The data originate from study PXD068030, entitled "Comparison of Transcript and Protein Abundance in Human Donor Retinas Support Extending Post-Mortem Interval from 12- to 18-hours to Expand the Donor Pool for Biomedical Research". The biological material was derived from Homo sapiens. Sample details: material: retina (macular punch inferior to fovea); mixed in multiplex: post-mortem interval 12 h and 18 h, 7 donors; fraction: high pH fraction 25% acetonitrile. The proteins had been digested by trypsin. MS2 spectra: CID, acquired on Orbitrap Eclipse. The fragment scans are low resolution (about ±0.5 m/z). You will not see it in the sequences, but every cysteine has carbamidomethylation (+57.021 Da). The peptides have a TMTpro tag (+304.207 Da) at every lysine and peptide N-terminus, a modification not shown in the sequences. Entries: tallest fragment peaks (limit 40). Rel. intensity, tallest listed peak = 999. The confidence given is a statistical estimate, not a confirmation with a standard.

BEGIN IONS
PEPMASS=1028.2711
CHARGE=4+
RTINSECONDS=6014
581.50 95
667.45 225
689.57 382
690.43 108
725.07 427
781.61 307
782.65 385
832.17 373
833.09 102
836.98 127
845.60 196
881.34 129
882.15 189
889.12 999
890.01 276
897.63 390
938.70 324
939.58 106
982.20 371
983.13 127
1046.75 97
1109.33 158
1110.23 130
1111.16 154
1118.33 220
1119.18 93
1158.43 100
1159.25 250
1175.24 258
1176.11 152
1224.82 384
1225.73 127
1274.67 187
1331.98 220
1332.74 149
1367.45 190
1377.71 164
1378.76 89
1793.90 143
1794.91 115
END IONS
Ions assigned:
889.12 → y12²⁺
725.07 → y9²⁺
782.65 → b10²⁺
1224.82 → y18²⁺
689.57 → b9²⁺
832.17 → b11²⁺
982.20 → y14²⁺
938.70 → y13²⁺
781.61 → y10²⁺
1175.24 → y17²⁺
667.45 → y8²⁺
1118.33 → b16²⁺
1331.98 → b20²⁺
845.60 → y11²⁺
1367.45 → y20²⁺
1377.71 → b9
1109.33 → b16-H2O²⁺
581.50 → y6²⁺
1378.76 → b9+i
Peptide matches:
1. LITETNCQLWVVEEQSVSQIDGDFEDYKR (prob. 90%)
Elemental formula: C168[13C]14H283N41[15N]4O60S; Monoisotopic mass: 4109.0549 Da; Precursor error: +0.1 ppm; Share of listed intensity explained: 64%; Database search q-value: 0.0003; Protein: ATP-binding cassette sub-family F member 1 (ABCF1, Q8NE71); Residues: 801-829; Protein's organism: Homo sapiens; Measured neutral mass: 4109.055 Da